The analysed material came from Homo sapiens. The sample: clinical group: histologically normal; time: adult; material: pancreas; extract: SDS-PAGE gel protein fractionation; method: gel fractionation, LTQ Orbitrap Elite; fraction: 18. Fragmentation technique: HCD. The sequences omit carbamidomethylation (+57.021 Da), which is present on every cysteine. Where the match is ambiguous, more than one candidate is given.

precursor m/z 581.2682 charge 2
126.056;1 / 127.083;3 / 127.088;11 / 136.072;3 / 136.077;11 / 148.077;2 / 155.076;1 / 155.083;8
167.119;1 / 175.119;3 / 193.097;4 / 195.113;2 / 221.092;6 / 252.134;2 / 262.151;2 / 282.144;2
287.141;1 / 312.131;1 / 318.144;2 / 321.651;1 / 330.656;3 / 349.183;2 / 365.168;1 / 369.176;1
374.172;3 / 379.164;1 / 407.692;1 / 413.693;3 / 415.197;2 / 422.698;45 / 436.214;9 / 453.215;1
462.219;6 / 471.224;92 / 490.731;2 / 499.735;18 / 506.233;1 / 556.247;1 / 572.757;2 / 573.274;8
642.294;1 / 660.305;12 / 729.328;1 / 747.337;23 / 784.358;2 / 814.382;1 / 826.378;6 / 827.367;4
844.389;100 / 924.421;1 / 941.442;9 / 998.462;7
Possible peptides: {"YGPPSSHSSSR": "secure"}
Mods: none
Calculated mass: 1160.5210 Da
Error: +0.7 ppm
Explained intensity: 96%
Backbone bonds with an ion: 10 of 10
Residues whose order the peaks leave open: none
Assigned peaks: int. GP-CO = 127.088, immonium Y = 136.077, int. GP = 155.083, int. PP-CO = 167.119, y1 = 175.119, a2 = 193.097, int. PP = 195.113, b2 = 221.092, int. GPP = 252.134, y2 = 262.151, int. PPS = 282.144, y5++ = 287.141, int. SSH = 312.131, b3 = 318.144, y6-H2O++ = 321.651, y6++ = 330.656, y3 = 349.183, y7-H2O++ = 365.168, int. PPSS = 369.176, y7++ = 374.172, y8-H2O++ = 413.693, b4 = 415.197, y8++ = 422.698, y4 = 436.214, y9-H2O++ = 462.219, y9++ = 471.224, y10-H2O++ = 490.731, y10++ = 499.735, int. PPSSH = 506.233, y5-NH3 = 556.247, parent-NH3++ = 572.757, y5 = 573.274, y6-H2O = 642.294, y6 = 660.305, y7-H2O = 729.328, y7 = 747.337, y8-H2O = 826.378, y8-NH3 = 827.367, y8 = 844.389, y9-NH3 = 924.421, y9 = 941.442, y10 = 998.462